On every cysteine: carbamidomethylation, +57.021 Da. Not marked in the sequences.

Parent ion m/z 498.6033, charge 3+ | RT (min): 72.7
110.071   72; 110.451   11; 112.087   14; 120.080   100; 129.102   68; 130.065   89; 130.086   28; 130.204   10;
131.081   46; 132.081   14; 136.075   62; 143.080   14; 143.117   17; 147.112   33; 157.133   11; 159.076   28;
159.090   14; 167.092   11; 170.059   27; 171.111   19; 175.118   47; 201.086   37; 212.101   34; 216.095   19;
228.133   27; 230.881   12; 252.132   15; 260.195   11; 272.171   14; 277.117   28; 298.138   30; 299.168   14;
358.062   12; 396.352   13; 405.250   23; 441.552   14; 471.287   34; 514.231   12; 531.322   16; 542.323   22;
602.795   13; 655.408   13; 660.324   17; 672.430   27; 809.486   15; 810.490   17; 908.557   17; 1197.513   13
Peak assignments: 147.112 [y1 +K], 260.195 [y2 +L], 471.287 [y4 +PN], 542.323 [y5 +A], 655.408 [y6 +L], 277.117 [b2 +FE], 129.102 [y1-H2O], 130.086 [y1-NH3], 120.080 [immonium F], 136.075 [immonium Y]
Ranking:
1. FEVTYQALAPNLK	99%
Error: -3.0 ppm
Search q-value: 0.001
Species: Nitrospira moscoviensis
Measured neutral mass: 1492.788 Da
Order not shown by the fragments: F1-E2, V3-A7, P10-N11

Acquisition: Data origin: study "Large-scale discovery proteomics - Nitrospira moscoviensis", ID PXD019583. The biological source of the sample is Nitrospira moscoviensis. Proteins were subjected to digestion with trypsin. Acquired on Q Exactive.